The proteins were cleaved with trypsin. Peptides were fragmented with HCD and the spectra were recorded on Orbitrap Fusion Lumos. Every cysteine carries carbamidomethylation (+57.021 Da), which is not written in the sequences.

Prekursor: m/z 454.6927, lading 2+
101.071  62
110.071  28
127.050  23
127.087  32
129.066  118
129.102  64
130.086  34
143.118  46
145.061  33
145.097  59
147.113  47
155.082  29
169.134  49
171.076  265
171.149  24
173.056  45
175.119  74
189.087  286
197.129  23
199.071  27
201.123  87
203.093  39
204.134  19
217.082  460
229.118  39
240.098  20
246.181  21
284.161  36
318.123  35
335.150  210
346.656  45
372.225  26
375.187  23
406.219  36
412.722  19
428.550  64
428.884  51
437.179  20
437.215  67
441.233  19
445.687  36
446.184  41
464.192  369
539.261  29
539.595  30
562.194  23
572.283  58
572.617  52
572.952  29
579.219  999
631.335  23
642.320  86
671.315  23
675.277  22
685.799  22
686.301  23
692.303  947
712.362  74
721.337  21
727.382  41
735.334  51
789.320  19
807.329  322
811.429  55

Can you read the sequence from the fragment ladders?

The precursor has m/z 454.6927 and charge 2+, which gives a neutral mass of 907.371 Da.

y series, C-terminal end first, starting from the mass of water plus a proton (19.018):
y1 175.119: +156.101 = R
y2 335.150: +160.031 = C(+57.02)
y3 464.192: +129.042 = E
y4 579.219: +115.027 = D
y5 692.303: +113.084 = L/I
y6 807.329: +115.026 = D
Last y -> MH+ (whole peptide): 101.05 = T

The peptide matched here is TDIDECR; its mass is calculated as 907.371 Da. Caveat: nothing in these steps tells L from I.

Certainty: very strong
Identified fragments: 175.119: y1; 335.150: y2; 464.192: y3; 579.219: y4; 692.303: y5; 346.656: y5^2; 807.329: y6; 217.082: b2; 318.123: y2-17; 562.194: y4-17; 675.277: y5-17; 789.320: y6-18; 199.071: b2-18; 189.087: a2; 445.687: parent-18^2; 446.184: parent-17^2; 201.123: int DI-28; 229.118: int DI